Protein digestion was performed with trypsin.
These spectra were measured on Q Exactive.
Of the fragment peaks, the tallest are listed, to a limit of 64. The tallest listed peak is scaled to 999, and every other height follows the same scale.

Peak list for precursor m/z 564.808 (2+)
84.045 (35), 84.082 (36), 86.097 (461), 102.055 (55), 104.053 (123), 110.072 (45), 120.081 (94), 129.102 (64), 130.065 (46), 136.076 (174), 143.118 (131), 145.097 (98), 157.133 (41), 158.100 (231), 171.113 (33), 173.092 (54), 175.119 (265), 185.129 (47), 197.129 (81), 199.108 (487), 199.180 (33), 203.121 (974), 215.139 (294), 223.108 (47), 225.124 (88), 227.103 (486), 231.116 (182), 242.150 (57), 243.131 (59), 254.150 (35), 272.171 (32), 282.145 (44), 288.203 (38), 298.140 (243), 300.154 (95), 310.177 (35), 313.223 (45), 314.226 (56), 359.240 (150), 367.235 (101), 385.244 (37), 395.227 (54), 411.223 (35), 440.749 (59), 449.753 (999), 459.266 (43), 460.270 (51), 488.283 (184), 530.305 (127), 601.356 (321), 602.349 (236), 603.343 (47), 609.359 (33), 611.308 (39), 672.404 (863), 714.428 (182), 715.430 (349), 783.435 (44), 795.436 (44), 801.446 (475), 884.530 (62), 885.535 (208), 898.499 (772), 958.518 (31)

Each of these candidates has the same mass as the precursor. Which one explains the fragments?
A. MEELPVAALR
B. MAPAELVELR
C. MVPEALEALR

C: MVPEALEALR. Count the b and y ions that match: 3 for A, 2 for B and 9 for C.

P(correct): 0.99
Annotated peaks:
175.119 y1
288.203 y2
359.240 y3
488.283 y4
672.404 y6
801.446 y7
898.499 y8
449.753 y8^2+
231.116 b2
783.435 y7-H2O
440.749 y8-H2O^2+
203.121 a2
157.133 int. AL-CO
185.129 int. AL
197.129 int. VP
199.108 int. PE-CO
227.103 int. PE
298.140 int. PEA
411.223 int. PEAL
611.308 int. PEALEA
84.045 immonium E-H2O
86.097 immonium L/I
102.055 immonium E
104.053 immonium M
Looks chimeric with: EIGILAAGNLR [z=2] - b3 300.154, y4 459.266, y5 530.305, y7 714.428, y9 884.530